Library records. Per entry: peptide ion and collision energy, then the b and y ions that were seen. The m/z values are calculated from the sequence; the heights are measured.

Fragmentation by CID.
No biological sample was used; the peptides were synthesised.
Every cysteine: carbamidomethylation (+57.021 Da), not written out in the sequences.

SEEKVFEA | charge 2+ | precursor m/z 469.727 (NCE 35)
217.082 53 b2
219.098 12 y2
346.124 12 b3
360.682 5 b6++
361.690 1 y6++
366.166 15 y3
425.203 77 b7++
426.211 27 y7++
474.219 3 b4
573.288 19 b5
593.329 16 y5
720.356 39 b6
722.372 100 y6
849.399 41 b7

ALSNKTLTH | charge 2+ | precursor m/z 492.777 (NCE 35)
156.077 30 y1
185.128 14 b2
257.124 14 y2
257.653 1 b5++
272.160 4 b3
357.201 6 y6++
370.208 7 y3
386.203 2 b4
400.717 100 y7++
415.243 1 b8++
457.259 29 y8++
471.256 32 y4
514.298 4 b5
599.351 12 y5
615.346 5 b6
713.394 14 y6
728.430 12 b7
800.426 65 y7
829.478 40 b8

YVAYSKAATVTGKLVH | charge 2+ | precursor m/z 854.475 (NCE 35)
255.145 9 y2
263.139 10 b2
334.176 19 b3
368.229 10 y3
478.248 2 b9++
496.324 6 y4
497.239 14 b4
553.346 23 y5
562.843 4 y11++
584.271 11 b5
606.359 13 y12++
654.393 44 y6
670.864 10 b13++
687.891 27 y13++
712.366 15 b6
723.409 65 y14++
727.406 33 b14++
753.462 26 y7
772.943 11 y15++
776.940 100 b15++
783.404 41 b7
925.547 50 y9
955.488 16 b9
996.584 78 y10
1054.557 29 b10
1124.679 27 y11
1155.604 16 b11
1211.711 33 y12
1212.626 31 b12
1340.721 20 b13
1374.774 6 y13
1445.811 7 y14
1453.805 24 b14
1552.873 90 b15

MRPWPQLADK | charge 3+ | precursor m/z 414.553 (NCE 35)
147.113 5 y1
223.634 5 y4++
262.140 5 y2
286.144 22 b4++
288.149 12 b2
333.177 32 y3
334.671 50 b5++
336.190 100 y6++
385.202 8 b3
398.700 67 b6++
446.261 62 y4
455.242 27 b7++
477.756 18 y8++
490.760 5 b8++
548.274 10 b9++
555.806 25 y9++
571.281 55 b4
574.320 25 y5
671.372 15 y6
796.392 5 b6

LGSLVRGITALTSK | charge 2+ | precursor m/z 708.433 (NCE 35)
234.145 16 y2
258.145 6 b3
335.193 28 y3
342.214 2 b7++
371.229 2 b4
448.277 17 y4
449.279 9 b9++
470.297 6 b5
473.788 3 y9++
484.798 6 b10++
519.314 12 y5
523.322 3 y10++
541.340 5 b11++
579.864 8 y11++
591.864 6 b12++
620.361 23 y6
623.380 22 y12++
626.398 25 b6
635.380 6 b13++
651.891 17 y13++
683.420 12 b7
733.445 3 y7
790.467 16 y8
796.504 28 b8
897.552 23 b9
946.568 11 y9
968.589 47 b10
1045.636 9 y10
1081.673 100 b11
1182.720 67 b12
1269.753 33 b13

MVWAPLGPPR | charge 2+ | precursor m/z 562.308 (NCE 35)
231.116 14 b2
318.695 11 y6++
369.224 14 y3
417.195 18 b3
426.246 12 y4
447.253 46 y8++
488.233 59 b4
496.787 3 y9++
539.330 2 y5
585.285 1 b5
636.383 100 y6
698.369 8 b6
707.420 27 y7
755.391 13 b7
893.499 71 y8
992.568 2 y9

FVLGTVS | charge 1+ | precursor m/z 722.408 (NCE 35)
247.144 2 b2
360.228 4 b3
363.187 4 y4
417.250 2 b4
476.271 32 y5
518.297 30 b5
617.366 100 b6

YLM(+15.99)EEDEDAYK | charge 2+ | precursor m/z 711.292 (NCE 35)
277.155 15 b2
310.176 14 y2
313.145 3 y5++
381.213 7 y3
424.190 14 b3
435.180 3 y7++
496.240 11 y4
499.701 4 y8++
553.233 5 b4
573.219 100 y9++
625.283 20 y5
629.761 16 y10++
682.275 23 b5
740.310 26 y6
797.302 8 b6
869.352 31 y7
926.345 8 b7
998.395 74 y8
1041.372 4 b8
1112.409 8 b9
1145.430 97 y9
1258.514 3 y10
1275.472 16 b10

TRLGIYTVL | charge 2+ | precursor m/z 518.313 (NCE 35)
231.170 6 y2
258.156 3 b2
332.218 4 y3
403.232 10 b7++
452.766 100 b8++
495.281 20 y4
541.346 18 b5
704.409 10 b6
778.471 4 y7
805.457 21 b7
904.525 24 b8